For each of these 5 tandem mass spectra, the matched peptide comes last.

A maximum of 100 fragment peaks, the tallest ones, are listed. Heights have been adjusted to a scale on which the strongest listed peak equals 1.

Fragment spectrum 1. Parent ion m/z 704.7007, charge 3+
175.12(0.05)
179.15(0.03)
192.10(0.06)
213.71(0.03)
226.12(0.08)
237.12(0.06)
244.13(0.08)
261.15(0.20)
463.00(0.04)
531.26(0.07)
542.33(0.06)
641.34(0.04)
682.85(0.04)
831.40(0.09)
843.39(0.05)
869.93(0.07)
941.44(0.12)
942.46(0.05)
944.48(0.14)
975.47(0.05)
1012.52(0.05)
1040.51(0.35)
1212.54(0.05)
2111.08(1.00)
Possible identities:
  VVRDENNNVKLEC[Carbamidomethyl]PAINK (prob. 0.90)
Molecular formula: C88H150N28O30S
Precursor error: +0.4 ppm
Cleavages seen: 7 of 17
Order not shown by the fragments: V1-N8, E12-C13, P14-A15, N17-K18
Fragment ions:
| m/z | ion |
|---|---|
| 261.15 | y2 |
| 542.33 | y5 |
| 831.40 | y7 |
| 944.48 | y8 |
| 941.44 | b8 |
| 1040.51 | b9 |
| 641.34 | b11 2+ |
| 869.93 | b15 2+ |
| 244.13 | y2-NH3 |
| 1012.52 | a9 |
| 531.26 | int(KLEC[Carbamidomethyl]) |

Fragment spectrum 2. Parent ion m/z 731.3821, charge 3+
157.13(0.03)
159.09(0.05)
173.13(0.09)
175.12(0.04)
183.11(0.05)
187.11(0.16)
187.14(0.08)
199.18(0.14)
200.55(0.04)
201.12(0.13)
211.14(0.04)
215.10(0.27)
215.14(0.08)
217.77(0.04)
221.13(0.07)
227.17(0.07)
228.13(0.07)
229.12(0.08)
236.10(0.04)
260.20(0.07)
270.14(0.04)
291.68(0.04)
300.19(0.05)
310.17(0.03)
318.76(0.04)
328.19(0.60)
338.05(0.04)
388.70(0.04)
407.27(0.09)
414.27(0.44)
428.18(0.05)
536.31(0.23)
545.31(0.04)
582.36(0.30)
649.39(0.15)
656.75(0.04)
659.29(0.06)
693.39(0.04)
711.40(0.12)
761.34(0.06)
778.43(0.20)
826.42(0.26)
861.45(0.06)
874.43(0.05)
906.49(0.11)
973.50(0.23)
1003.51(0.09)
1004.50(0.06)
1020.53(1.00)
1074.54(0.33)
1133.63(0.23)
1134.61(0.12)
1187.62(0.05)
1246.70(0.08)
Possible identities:
  VSTDSSLLTTLTFDEPAPGLK (prob. 0.90)
Molecular formula: C97H158N22O35
Precursor error: -0.7 ppm
Cleavages seen: 9 of 20
Order not shown by the fragments: V1-S2, T3-T10, P16-A17, P18-G19, L20-K21
Fragment ions:
| m/z | ion |
|---|---|
| 260.20 | y2 |
| 414.27 | y4 |
| 582.36 | y6 |
| 291.68 | y6 2+ |
| 711.40 | y7 |
| 826.42 | y8 |
| 973.50 | y9 |
| 1074.54 | y10 |
| 1187.62 | y11 |
| 1003.51 | y19 2+ |
| 187.11 | b2 |
| 300.19 | y3-NH3 |
| 693.39 | y7-H2O |
| 270.14 | b3-H2O |

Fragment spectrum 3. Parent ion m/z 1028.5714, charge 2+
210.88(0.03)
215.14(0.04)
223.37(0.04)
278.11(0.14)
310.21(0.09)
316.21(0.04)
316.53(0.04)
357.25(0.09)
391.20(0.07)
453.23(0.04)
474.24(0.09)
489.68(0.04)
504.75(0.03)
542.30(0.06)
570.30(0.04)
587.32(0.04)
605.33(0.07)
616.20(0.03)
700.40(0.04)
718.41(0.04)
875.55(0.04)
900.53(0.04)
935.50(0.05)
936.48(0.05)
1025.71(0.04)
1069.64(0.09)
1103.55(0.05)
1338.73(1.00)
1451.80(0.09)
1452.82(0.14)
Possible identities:
  YNITLLPGDGIGPEVISVAK (prob. 0.90)
Molecular formula: C94H154N22O29
Precursor error: +1.5 ppm
Cleavages seen: 5 of 19
Order not shown by the fragments: Y1-N2, T4-L5, P7-D9, G10-K20
Fragment ions:
| m/z | ion |
|---|---|
| 1069.64 | y11 |
| 1338.73 | y14 |
| 278.11 | b2 |
| 391.20 | b3 |
| 605.33 | b5 |
| 718.41 | b6 |
| 474.24 | b4-H2O |
| 587.32 | b5-H2O |
| 700.40 | b6-H2O |
| 215.14 | int(IT) |

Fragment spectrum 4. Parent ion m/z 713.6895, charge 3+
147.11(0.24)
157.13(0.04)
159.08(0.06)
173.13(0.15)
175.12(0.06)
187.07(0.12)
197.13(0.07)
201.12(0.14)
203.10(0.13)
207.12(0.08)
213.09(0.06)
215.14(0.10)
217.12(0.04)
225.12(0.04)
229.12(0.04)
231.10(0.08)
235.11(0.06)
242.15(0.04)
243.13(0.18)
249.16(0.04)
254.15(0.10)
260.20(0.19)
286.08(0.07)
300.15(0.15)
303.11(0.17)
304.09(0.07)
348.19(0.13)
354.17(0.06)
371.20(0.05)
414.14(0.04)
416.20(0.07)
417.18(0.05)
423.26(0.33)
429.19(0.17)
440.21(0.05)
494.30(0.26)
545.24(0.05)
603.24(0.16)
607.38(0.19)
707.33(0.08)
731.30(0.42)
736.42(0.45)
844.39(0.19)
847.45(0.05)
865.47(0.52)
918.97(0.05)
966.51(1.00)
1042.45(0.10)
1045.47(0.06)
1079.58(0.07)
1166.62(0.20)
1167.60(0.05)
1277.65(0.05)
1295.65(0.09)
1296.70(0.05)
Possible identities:
  TDLEMQIESLNEELAYLK (prob. 0.90)
Molecular formula: C93H151N21O34S
Precursor error: +0.6 ppm
Cleavages seen: 7 of 17
Order not shown by the fragments: T1-N11
Fragment ions:
| m/z | ion |
|---|---|
| 147.11 | y1 |
| 260.20 | y2 |
| 423.26 | y3 |
| 494.30 | y4 |
| 607.38 | y5 |
| 736.42 | y6 |
| 865.47 | y7 |
| 847.45 | y7-H2O |
| 348.19 | int(LAY) |

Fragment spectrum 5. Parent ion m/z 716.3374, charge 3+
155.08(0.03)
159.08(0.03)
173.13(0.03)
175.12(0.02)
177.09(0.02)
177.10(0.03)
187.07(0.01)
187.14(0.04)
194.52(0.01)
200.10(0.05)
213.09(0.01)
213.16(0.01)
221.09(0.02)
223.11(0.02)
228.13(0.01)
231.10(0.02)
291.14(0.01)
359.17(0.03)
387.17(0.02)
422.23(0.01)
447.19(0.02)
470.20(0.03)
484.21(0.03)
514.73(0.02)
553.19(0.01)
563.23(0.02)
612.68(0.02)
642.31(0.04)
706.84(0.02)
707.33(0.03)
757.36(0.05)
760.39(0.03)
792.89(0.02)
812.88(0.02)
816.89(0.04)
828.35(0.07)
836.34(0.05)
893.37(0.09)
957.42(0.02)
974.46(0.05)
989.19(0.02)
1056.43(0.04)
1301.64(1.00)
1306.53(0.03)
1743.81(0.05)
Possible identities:
  QAGFTEPDPRDDLSGTDVAR (prob. 0.90)
Molecular formula: C89H139N27O35
Precursor error: -1.1 ppm
Cleavages seen: 5 of 19
Order not shown by the fragments: Q1-A2, G3-F4, T5-E6, P7-D8, P9-A19
Fragment ions:
| m/z | ion |
|---|---|
| 175.12 | y1 |
| 1301.64 | y12 |
| 757.36 | y14 2+ |
| 1743.81 | y16 |
| 974.46 | y18 2+ |
| 200.10 | b2 |
| 642.31 | y12-H2O 2+ |
| 812.88 | y15-H2O 2+ |
| 387.17 | b4-NH3 |
| 828.35 | b8-H2O |
| 893.37 | b17-NH3 2+ |
| 159.08 | int(GT) |
| 213.09 | int(PD) |
| 231.10 | int(TE) |
| 484.21 | int(DPRD) |

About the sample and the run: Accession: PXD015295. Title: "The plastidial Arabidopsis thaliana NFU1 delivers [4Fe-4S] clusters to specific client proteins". The sample was obtained from Arabidopsis thaliana. The study examines which chloroplast iron-sulfur proteins receive [4Fe-4S] clusters from the Arabidopsis transfer protein NFU1. Conditions of this sample: material: seedlings; time: 14 days; extract: anti-GFP co-immunoprecipitate. Digestion was done with trypsin. Data acquired on Q Exactive. Processing: isotope clusters collapsed and converted to charge 1; other peaks left as measured.